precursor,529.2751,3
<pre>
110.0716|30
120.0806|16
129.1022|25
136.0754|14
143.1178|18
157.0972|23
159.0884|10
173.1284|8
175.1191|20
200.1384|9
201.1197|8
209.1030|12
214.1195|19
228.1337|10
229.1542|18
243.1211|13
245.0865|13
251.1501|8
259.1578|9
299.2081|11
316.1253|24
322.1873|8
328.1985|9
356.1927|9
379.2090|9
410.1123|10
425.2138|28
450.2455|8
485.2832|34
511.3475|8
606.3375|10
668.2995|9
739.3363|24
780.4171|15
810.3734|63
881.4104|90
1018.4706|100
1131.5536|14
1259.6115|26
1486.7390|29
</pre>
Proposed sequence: VGGIGALHAAAQDSYR [99%]
Modifications: none
Formula: C68H108N22O22
Share of listed intensity explained: 68%
Bonds covered: 12 of 15
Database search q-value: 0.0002
Interpreted peaks:
<pre>
110.0716|30 = immonium H
120.0806|16 = ?
129.1022|25 = a2
136.0754|14 = immonium Y
143.1178|18 = ?
157.0972|23 = b2
159.0884|10 = ?
173.1284|8 = ?
175.1191|20 = y1
200.1384|9 = ?
201.1197|8 = ?
209.1030|12 = int. HA
214.1195|19 = b3
228.1337|10 = int. GGI
229.1542|18 = ?
243.1211|13 = ?
245.0865|13 = ?
251.1501|8 = int. LH
259.1578|9 = ?
299.2081|11 = ?
316.1253|24 = ?
322.1873|8 = int. ALH
328.1985|9 = ?
356.1927|9 = ?
379.2090|9 = int. GALH
410.1123|10 = ?
425.2138|28 = y3
450.2455|8 = ?
485.2832|34 = ?
511.3475|8 = ?
606.3375|10 = ?
668.2995|9 = y5
739.3363|24 = y6
780.4171|15 = ?
810.3734|63 = y7
881.4104|90 = y8
1018.4706|100 = y9
1131.5536|14 = y10
1259.6115|26 = y12
1486.7390|29 = y15
</pre>

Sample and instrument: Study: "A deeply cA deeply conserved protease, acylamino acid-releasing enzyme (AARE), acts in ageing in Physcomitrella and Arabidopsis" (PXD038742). Protonema extracts; anti-GFP (GFP-Trap) immunoprecipitation of Citrine-tagged AARE; SDS-PAGE band excision or on-bead trypsin digestion, C18 StageTips; nanoLC-MS/MS on Orbitrap Q Exactive Plus; Mascot and MaxQuant label-free quantification. Sample details: organism: Physcomitrella patens. Digestion of the proteins employed trypsin.